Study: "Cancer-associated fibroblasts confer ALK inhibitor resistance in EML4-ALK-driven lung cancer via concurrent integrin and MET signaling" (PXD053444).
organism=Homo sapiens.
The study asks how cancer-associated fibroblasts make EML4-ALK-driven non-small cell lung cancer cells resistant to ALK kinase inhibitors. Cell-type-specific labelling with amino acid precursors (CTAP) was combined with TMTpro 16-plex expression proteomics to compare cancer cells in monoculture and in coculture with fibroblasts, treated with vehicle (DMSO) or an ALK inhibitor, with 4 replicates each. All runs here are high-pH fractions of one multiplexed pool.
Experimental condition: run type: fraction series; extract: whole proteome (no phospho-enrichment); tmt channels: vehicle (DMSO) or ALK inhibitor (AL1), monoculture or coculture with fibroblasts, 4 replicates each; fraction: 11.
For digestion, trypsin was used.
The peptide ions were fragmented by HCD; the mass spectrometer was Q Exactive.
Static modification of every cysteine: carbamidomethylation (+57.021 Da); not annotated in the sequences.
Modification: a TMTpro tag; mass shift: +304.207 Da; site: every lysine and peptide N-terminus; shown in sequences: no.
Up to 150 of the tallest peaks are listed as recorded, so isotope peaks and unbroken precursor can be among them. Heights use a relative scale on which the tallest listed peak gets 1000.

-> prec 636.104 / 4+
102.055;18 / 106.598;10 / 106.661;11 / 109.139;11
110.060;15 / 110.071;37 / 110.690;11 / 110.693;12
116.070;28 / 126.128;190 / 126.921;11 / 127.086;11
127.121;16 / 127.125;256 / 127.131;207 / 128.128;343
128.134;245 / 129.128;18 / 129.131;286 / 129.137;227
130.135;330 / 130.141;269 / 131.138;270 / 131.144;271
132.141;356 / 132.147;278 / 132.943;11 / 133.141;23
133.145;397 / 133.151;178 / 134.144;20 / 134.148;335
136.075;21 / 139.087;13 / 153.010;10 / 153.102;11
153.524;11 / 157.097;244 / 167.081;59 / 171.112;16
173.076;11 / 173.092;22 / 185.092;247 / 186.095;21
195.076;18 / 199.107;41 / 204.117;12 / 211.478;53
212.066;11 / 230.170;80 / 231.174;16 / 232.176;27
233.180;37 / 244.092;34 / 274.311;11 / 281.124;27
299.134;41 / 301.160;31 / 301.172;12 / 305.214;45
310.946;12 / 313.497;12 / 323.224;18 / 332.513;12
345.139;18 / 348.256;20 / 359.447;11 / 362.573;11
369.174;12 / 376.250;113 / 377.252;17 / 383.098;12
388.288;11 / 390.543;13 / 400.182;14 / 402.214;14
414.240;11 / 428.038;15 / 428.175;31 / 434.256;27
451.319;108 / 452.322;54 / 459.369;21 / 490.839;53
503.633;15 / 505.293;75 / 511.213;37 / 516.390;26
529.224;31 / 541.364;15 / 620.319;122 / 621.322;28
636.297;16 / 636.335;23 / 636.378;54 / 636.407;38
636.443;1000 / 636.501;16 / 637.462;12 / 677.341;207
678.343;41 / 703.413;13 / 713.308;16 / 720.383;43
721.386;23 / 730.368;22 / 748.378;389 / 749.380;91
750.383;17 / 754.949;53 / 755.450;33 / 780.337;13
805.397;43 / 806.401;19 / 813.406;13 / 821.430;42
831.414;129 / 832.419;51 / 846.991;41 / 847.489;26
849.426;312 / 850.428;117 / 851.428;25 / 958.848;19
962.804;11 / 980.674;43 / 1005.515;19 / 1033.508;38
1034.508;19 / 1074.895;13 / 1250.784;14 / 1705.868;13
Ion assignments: [(451.32, "y1 +K"), (980.67, "y3 +PK"), (490.84, "y3^2+"), (541.36, "y4^2+ +T"), (754.95, "y8^2+"), (503.63, "y8^3+"), (846.99, "y10^2+ +PS"), (376.25, "b1 +A"), (505.29, "b2 +E"), (620.32, "b3 +D"), (677.34, "b4 +G"), (748.38, "b5 +A"), (849.43, "b6 +T"), (1033.51, "b8 +PS"), (730.37, "b5-18"), (831.41, "b6-18"), (348.26, "a1"), (720.38, "a5"), (821.43, "a6"), (1005.52, "a8"), (157.10, "int. PS-28"), (167.08, "int. PS-18"), (171.11, "int. TP-28"), (173.09, "int. AT"), (185.09, "int. PS"), (199.11, "int. TP"), (244.09, "int. NE"), (281.12, "int. PSN-18"), (299.13, "int. PSN"), (345.14, "int. NET"), (369.17, "int. PSPS"), (428.18, "int. PSNE"), (529.22, "int. PSNET"), (102.06, "imm(E)"), (305.21, "intact tag"), (126.13, "tag reporter"), (127.12, "tag reporter"), (127.13, "tag reporter"), (127.13, "tag reporter"), (128.13, "tag reporter"), (128.13, "tag reporter"), (129.13, "tag reporter"), (129.13, "tag reporter"), (129.14, "tag reporter"), (130.14, "tag reporter"), (130.14, "tag reporter"), (131.14, "tag reporter"), (131.14, "tag reporter"), (132.14, "tag reporter"), (132.15, "tag reporter"), (133.14, "tag reporter"), (133.15, "tag reporter"), (133.15, "tag reporter"), (134.14, "tag reporter"), (134.15, "tag reporter"), (186.10, "int. PS isotope"), (377.25, "b1 isotope"), (452.32, "y1 isotope"), (621.32, "b3 isotope"), (678.34, "b4 isotope"), (721.39, "a5 isotope"), (749.38, "b5 isotope"), (750.38, "b5 2nd isotope"), (755.45, "y8^2+ isotope"), (832.42, "b6-18 isotope"), (847.49, "y10^2+ isotope"), (850.43, "b6 isotope"), (851.43, "b6 2nd isotope"), (1034.51, "b8 isotope")]
Peptide: AEDGATPSPSNETPKK
Estimated confidence: 0.99
Molecular formula: C91[13C]21H184N22[15N]6O37
Calculated monoisotopic mass: 2540.3904 Da
Backbone bonds with an ion: 10 of 15
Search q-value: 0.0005
Residues whose order the peaks leave open: P7-S8, P9-E12, P14-K15